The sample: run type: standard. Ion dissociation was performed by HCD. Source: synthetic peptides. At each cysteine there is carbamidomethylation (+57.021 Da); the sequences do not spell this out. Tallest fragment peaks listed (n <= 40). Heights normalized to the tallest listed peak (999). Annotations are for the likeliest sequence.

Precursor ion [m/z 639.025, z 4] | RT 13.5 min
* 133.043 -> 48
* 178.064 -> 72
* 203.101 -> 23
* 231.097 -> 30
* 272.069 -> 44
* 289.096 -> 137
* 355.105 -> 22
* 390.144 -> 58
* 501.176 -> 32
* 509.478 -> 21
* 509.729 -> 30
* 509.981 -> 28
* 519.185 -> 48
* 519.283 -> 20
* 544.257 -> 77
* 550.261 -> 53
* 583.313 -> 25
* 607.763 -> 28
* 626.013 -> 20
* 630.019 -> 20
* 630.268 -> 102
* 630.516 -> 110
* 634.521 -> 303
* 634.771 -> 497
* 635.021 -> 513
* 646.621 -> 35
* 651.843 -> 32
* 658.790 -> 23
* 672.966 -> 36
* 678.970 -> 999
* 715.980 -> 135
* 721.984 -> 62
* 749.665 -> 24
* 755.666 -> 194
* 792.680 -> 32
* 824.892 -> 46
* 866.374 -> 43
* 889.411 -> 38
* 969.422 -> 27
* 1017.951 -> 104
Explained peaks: y9^2+ at 519.283, y10^2+ at 583.313, y11^2+ at 651.843, y14^2+ at 824.892, y14^3+ at 550.261, y15^2+ at 889.411, y16^2+ at 969.422, y16^3+ at 646.621, y17^2+ at 1017.951, y17^3+ at 678.970, y18^3+ at 721.984, y19^3+ at 755.666, b2 at 289.096, b3 at 390.144, b4 at 519.185, b2-NH3 at 272.069, b4-H2O at 501.176, a1 at 133.043, p-H2O^4+ at 634.521, p-NH3^4+ at 634.771, internal TE-CO at 203.101, internal TE at 231.097, p-NH3^4+ 13C at 635.021
What it could be:
1) CQTEPCEGCEHQGQVHRVGER, probability 0.90
Calculated mass: 2552.0703 Da | Share of listed intensity explained: 80% | Backbone bonds with an ion: 9 of 20 | Observed mass: 2552.071 Da